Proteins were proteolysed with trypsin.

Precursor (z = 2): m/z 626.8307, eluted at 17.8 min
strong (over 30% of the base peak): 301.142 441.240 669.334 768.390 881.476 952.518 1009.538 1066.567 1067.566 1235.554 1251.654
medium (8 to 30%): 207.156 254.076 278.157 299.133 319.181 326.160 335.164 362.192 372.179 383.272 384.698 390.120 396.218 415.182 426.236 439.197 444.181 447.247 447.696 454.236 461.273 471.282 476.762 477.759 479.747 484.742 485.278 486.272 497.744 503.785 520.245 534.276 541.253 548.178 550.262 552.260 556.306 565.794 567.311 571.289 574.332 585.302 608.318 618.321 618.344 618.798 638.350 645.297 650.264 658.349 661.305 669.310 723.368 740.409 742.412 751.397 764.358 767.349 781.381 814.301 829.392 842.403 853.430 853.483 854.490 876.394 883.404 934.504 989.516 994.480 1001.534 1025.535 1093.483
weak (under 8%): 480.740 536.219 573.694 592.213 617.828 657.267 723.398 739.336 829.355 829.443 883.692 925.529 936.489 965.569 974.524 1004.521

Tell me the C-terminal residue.
It is alanine (A).

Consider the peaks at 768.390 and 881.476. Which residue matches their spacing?
They sit 113.086 apart, and that matches leucine or isoleucine (L/I) (residue mass 113.084).

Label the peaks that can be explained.
| m/z | ion |
|---|---|
| 326.160 | b7-H2O^2 |
| 335.164 | b7^2 |
| 384.698 | b8^2 |
| 441.240 | b9^2 |
| 454.236 | b4 |
| 476.762 | b10^2 |
| 485.278 | y6 |
| 617.828 | p-H2O^2 |
| 618.321 | p-NH3^2 |
| 669.334 | b7 |
| 742.412 | y9 |
| 768.390 | b8 |
| 853.483 | a9 |
| 881.476 | b9 |
| 934.504 | b10-H2O |
| 952.518 | b10 |
| 1009.538 | b11 |
| 1025.535 | y12 |
| 1066.567 | b12 |

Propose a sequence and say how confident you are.
RAPEGTGVIAGGPA
How sure: 99%

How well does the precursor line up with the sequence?
Calculation gives m/z 626.8359, hence an error of -8.2 ppm.

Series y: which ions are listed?
y6, y9 and y12.

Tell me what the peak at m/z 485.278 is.
Peak at m/z 485.278, assigned y6: the last 6 residues (IAGGPA), charge 1+.

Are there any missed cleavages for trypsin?
Yes, 1; the enzyme did not cut after R1.